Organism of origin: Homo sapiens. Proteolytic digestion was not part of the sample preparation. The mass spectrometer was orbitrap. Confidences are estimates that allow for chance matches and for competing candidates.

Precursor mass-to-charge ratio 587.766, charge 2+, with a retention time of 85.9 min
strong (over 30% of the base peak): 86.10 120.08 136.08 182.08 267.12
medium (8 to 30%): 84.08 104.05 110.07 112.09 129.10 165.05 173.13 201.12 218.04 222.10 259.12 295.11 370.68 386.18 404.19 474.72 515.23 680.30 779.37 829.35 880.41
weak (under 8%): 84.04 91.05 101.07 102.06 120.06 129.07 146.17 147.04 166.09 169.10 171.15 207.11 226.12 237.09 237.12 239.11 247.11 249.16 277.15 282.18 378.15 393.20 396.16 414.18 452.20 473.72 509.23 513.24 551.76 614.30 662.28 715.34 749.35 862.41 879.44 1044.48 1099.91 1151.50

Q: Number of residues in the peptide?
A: It has 9 residues.

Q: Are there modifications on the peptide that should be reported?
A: No, nothing to report.

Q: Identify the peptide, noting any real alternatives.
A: MYTVFEHTF [0.99]

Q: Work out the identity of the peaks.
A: 84.04: Imm-E-H2O | 102.06: Imm-E | 104.05: Imm-M | 110.07: Imm-H | 120.08: Imm-F | 136.08: Imm-Y | 166.09: y1+ | 173.13: int TV-CO | 201.12: int TV | 239.11: int HT | 267.12: y4++ | 295.11: b2+ | 378.15: b3-H2O+ | 386.18: y3-H2O+ | 396.16: b3+ | 404.19: y3+ | 513.24: y8-H2O++ | 515.23: y4-H2O+ | 662.28: y5-H2O+ | 680.30: y5+ | 779.37: y6+ | 862.41: y7-H2O+ | 880.41: y7+

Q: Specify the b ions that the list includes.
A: b2 and b3.